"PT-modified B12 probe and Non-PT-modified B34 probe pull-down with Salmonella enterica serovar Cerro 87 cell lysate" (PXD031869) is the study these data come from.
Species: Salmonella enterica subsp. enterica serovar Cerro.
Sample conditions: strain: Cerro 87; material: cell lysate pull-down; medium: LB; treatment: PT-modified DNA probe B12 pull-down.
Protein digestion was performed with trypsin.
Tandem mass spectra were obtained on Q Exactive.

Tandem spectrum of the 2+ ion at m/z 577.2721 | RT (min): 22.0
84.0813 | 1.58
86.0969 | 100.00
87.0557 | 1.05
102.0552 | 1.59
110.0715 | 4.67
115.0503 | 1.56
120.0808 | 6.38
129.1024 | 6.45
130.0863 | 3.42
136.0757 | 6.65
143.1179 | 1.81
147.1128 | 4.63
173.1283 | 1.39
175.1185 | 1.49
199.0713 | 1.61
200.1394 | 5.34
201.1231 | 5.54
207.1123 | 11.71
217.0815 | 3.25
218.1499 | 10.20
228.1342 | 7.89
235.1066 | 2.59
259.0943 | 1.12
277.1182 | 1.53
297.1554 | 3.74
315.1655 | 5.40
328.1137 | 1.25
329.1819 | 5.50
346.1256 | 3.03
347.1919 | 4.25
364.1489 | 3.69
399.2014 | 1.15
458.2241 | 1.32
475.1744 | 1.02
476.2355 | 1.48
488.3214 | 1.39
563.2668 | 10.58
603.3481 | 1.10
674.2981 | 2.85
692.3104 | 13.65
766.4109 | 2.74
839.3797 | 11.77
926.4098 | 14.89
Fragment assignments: y(1) +K 147.1128, y(2) +A 218.1499, y(3) +E 347.1919, y(4) +E 476.2355, y(5) +S 563.2668, y(6) +E 692.3104, y(7) +F 839.3797, y(8) +S 926.4098, b(2) +GG 115.0503, b(3) +I 228.1342, b(4) +S 315.1655, y(1)-H2O 129.1024, y(1)-NH3 130.0863, y(2)-NH3 201.1231, y(3)-H2O 329.1819, y(4)-H2O 458.2241, y(6)-H2O 674.2981, b(4)-H2O 297.1554, a(2) 87.0557, a(3) 200.1394, internal-ES-H2O 199.0713, internal-SF-CO 207.1123, internal-ES 217.0815, internal-SF 235.1066, internal-EE 259.0943, internal-FE 277.1182, internal-ESE-H2O 328.1137, internal-ESE 346.1256, internal-SFE 364.1489, K-NH3 immonium 84.0813, L/I immonium 86.0969, E immonium 102.0552, F immonium 120.0808
Top hit: GGISFESEEAK
Probability correct: 0.99
PTMs: none
Chemical formula: C49H76N12O20
Theoretical neutral mass: 1152.5299 Da
Precursor error: -0.2 ppm
Share of listed intensity explained: 92%
Bonds covered: 9 of 10
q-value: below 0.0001
Stretches of unproven order: none